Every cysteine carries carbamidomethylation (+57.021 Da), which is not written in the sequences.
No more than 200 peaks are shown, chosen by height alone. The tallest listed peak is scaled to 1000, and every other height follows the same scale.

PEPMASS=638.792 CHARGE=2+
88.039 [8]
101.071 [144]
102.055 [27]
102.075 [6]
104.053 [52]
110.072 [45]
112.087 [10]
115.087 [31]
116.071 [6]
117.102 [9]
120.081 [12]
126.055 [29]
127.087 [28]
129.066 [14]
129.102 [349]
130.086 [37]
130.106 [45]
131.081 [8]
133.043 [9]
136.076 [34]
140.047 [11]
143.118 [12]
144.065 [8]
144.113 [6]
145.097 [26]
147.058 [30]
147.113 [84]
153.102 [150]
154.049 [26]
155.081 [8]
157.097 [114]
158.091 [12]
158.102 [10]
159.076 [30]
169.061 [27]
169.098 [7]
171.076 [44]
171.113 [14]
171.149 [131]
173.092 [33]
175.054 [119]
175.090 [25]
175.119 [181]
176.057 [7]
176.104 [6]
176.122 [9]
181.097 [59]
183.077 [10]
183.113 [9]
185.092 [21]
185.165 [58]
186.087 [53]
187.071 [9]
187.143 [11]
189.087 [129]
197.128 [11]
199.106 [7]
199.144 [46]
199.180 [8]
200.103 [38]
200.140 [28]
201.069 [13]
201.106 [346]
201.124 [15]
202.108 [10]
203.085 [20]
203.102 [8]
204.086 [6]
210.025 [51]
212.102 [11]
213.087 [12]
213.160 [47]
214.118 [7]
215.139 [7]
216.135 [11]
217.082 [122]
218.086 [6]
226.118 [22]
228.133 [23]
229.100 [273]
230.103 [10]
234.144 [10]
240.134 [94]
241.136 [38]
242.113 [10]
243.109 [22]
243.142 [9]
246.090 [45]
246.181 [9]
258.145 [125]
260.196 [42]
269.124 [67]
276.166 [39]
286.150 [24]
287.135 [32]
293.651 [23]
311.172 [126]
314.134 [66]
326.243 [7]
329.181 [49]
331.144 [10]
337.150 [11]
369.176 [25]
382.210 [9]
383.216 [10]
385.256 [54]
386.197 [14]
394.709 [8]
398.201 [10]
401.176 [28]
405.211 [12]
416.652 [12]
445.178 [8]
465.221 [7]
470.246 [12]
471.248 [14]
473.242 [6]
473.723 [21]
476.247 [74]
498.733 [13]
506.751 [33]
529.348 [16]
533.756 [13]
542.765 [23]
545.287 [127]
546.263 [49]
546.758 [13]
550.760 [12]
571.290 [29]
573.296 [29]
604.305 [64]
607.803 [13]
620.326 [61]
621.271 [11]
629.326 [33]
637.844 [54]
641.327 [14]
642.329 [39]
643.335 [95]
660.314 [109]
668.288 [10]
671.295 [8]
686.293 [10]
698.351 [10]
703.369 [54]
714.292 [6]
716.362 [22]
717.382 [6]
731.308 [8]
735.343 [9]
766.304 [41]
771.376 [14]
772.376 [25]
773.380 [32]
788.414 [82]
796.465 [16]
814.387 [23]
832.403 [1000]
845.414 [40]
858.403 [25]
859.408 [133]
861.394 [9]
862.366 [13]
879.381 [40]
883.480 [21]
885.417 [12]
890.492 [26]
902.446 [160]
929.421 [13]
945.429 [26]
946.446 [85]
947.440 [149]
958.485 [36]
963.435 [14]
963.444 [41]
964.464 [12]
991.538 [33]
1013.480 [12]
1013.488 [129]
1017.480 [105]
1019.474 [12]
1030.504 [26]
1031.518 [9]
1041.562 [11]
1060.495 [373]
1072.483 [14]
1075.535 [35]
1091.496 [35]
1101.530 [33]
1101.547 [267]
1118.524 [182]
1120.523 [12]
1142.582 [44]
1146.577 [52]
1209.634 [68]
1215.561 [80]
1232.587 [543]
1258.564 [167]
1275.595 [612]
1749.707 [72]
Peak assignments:
y1 +K: 147.11
y2 +V: 246.18
y6: 620.33
y8 +PD: 832.40
y9 +M: 963.44
y10 +P: 1060.50
b2 +SE: 217.08
b3 +P: 314.13
b4 +M: 445.18
y1-18: 129.10
y1-17: 130.09
y5-18: 545.29
y8-18: 814.39
y9-18: 945.43
a2: 189.09
imm(D): 88.04
imm(E): 102.06
imm(M): 104.05
y1-18 13C: 130.11
b2 13C: 218.09
Match: SEPMPDGSETVK
Assignment confidence: strong, 90%
Monoisotopic mass: 1275.5653 Da
Explained intensity: 24%
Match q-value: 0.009
Protein: deoxyhypusine synthase (NEMVEDRAFT_v1g172583, A7SNR4)
Precursor neutral mass: 1275.569 Da
Residues the ladder does not order: S1-E2, P5-D6, G7-T10

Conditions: The sample is from Nematostella vectensis. The peptides result from digestion with trypsin. Instrument | Q Exactive. Note that fragments of known charge are reported as if singly charged.